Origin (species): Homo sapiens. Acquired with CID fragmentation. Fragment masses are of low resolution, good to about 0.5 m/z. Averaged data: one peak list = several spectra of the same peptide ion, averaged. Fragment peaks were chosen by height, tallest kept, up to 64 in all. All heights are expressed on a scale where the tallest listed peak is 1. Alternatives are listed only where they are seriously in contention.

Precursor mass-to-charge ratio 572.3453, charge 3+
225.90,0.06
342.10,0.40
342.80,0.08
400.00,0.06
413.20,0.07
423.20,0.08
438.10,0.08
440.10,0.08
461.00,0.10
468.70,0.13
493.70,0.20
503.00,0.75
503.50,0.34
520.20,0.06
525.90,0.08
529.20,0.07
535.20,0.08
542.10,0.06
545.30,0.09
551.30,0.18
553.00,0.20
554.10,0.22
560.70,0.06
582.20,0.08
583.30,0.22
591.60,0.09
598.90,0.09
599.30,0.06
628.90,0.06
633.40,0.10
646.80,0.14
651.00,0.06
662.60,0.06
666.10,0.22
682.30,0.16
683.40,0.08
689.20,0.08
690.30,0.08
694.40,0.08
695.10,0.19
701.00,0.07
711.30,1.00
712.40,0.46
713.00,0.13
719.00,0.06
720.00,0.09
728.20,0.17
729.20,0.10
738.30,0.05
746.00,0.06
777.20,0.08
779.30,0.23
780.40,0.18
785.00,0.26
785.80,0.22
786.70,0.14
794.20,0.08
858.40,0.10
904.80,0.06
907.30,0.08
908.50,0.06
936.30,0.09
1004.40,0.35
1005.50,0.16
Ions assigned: 423.20 (y3+ +YLK), 551.30 (y4+ +K), 666.10 (y5+ +D), 779.30 (y6+ +I), 907.30 (y7+ +Q), 1004.40 (y8+ +P), 503.00 (y8++), 794.20 (y13++), 711.30 (b6+), 936.30 (b8+ +PQ), 468.70 (b8++), 583.30 (b10++ +ID), 646.80 (b11++ +K), 728.20 (b12++ +Y), 493.70 (y8-H2O++), 785.00 (b13++ or y13-H2O++), 712.40 (b6+ iso1), 1005.50 (y8+ iso1)
Sequences that fit:
  KRIEAIPQIDKYLK - confident, 99%
Modifications: none
Matched intensity: 50%
Cleavages seen: 8 of 13